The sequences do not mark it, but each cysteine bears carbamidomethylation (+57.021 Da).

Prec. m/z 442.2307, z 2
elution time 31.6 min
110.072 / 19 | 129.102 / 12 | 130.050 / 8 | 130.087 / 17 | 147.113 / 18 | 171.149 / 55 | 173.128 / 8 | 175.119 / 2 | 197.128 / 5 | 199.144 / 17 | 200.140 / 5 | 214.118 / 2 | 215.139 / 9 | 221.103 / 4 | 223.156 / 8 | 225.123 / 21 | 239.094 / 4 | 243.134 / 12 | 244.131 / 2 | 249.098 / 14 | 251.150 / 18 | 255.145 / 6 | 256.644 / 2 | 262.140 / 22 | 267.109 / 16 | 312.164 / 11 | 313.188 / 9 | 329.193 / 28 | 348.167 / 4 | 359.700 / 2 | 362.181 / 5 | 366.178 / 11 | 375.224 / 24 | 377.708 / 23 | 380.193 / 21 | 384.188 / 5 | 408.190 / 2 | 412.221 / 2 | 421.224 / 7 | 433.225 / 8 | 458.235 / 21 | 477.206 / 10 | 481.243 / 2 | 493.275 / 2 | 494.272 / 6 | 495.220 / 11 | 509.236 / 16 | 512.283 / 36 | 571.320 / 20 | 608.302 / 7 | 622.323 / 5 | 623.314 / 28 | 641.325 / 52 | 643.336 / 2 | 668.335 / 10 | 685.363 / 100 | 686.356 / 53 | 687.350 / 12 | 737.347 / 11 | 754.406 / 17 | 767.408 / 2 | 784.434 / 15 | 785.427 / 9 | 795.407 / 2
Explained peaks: 147.113 [y1] | 262.140 [y2] | 375.224 [y3] | 512.283 [y4] | 256.644 [y4^2] | 641.325 [y5] | 754.406 [y6] | 377.708 [y6^2] | 130.050 [b1] | 243.134 [b2] | 509.236 [b4] | 622.323 [b5] | 737.347 [b6] | 129.102 [y1-H2O] | 130.087 [y1-NH3] | 244.131 [y2-H2O] | 494.272 [y4-H2O] | 623.314 [y5-H2O] | 312.164 [y5-H2O^2] | 225.123 [b2-H2O] | 215.139 [a2] | 481.243 [a4] | 433.225 [p-H2O^2] | 223.156 [internal HL-CO] | 249.098 [internal EH-H2O] | 251.150 [internal HL] | 267.109 [internal EH] | 362.181 [internal IEH-H2O] | 366.178 [internal HLD] | 380.193 [internal IEH] | 493.275 [internal IEHL] | 495.220 [internal EHLD] | 110.072 [Imm-H]
Top hit: [Acetyl]-SIEHLDK, 99%
Elemental formula: C38H62N10O14
Monoisotopic mass: 882.4447 Da
Precursor error: +2.4 ppm
Cleavages seen: 6 of 6
From protein: Protein MEMO1 (MEMO1, Q9Y316)
Location: 212-218
Organism: Homo sapiens

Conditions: The sample was prepared from Homo sapiens. The sample was digested using trypsin. For these spectra the fragmentation method was HCD.